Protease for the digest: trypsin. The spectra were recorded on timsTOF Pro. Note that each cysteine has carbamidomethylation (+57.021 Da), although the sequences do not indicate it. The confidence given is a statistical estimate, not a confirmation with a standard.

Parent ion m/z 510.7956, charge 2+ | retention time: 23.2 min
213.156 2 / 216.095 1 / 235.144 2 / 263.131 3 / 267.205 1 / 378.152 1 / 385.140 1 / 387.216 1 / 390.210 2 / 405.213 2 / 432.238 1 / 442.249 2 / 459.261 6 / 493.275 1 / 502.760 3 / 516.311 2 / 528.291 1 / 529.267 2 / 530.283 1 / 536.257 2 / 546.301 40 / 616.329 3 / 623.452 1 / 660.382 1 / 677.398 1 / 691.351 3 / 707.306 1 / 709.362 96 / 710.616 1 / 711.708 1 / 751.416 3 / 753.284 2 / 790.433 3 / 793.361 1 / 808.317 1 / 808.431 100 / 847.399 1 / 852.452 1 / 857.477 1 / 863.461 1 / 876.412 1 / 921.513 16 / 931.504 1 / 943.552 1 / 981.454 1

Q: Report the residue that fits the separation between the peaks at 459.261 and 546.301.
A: The spacing of 87.040 matches serine (S), whose residue mass is 87.032.

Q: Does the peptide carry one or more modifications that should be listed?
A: Nope.

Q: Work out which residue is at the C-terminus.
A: Arginine (R)

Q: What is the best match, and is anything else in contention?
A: VLVYSQGVR 99%

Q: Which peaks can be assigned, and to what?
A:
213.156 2 b2 / 216.095 1 n/a / 235.144 2 n/a / 263.131 3 n/a / 267.205 1 n/a / 378.152 1 n/a / 385.140 1 n/a / 387.216 1 n/a / 390.210 2 n/a / 405.213 2 n/a / 432.238 1 n/a / 442.249 2 y4-NH3 / 459.261 6 y4 / 493.275 1 n/a / 502.760 3 n/a / 516.311 2 n/a / 528.291 1 y5-H2O / 529.267 2 y5-NH3 / 530.283 1 n/a / 536.257 2 n/a / 546.301 40 y5 / 616.329 3 n/a / 623.452 1 n/a / 660.382 1 n/a / 677.398 1 n/a / 691.351 3 y6-H2O / 707.306 1 n/a / 709.362 96 y6 / 710.616 1 n/a / 711.708 1 n/a / 751.416 3 n/a / 753.284 2 n/a / 790.433 3 y7-H2O / 793.361 1 n/a / 808.317 1 n/a / 808.431 100 y7 / 847.399 1 n/a / 852.452 1 n/a / 857.477 1 n/a / 863.461 1 n/a / 876.412 1 n/a / 921.513 16 y8 / 931.504 1 n/a / 943.552 1 n/a / 981.454 1 n/a

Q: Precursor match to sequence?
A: The error is +0.3 ppm, given a calculated m/z of 510.7955.